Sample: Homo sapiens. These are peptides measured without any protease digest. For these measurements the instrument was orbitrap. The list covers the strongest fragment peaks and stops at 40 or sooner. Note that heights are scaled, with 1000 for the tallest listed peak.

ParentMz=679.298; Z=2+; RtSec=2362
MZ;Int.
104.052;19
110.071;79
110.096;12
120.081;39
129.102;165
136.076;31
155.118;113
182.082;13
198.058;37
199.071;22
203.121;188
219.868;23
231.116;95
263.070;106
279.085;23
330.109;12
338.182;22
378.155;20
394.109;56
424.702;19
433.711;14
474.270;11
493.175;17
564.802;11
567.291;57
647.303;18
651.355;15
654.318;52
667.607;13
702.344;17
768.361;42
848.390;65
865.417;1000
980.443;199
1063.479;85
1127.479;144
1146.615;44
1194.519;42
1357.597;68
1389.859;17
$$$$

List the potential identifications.
#1 VMM(+15.99)DPNSTQRY	99%

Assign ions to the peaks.
mz,ion
182.082,y(1)
338.182,y(2)
567.291,y(4)
654.318,y(5)
768.361,y(6)
865.417,y(7)
980.443,y(8)
1127.479,y(9)
231.116,b(2)
378.155,b(3)
493.175,b(4)
848.390,y(7)-NH3
424.702,y(7)-NH3²⁺
1063.479,y(9)-CH4SO
1194.519,y(10)-CH4SO
203.121,a(2)
263.070,internal M(+15.99)D
279.085,internal MM(+15.99)
394.109,internal MM(+15.99)D
104.052,immonium M
136.076,immonium Y

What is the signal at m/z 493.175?
Ion b(4) is the peak at m/z 493.175: the first 4 residues (VMMD), charge 1+.

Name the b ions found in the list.
b2, b3 and b4.

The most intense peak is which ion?
The peak at m/z 865.417 is the ion y(7), which here means the last 7 residues (PNSTQRY), charge 1+.

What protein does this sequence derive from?
Exportin-5 (XPO5, Q9HAV4), residues 19 to 29.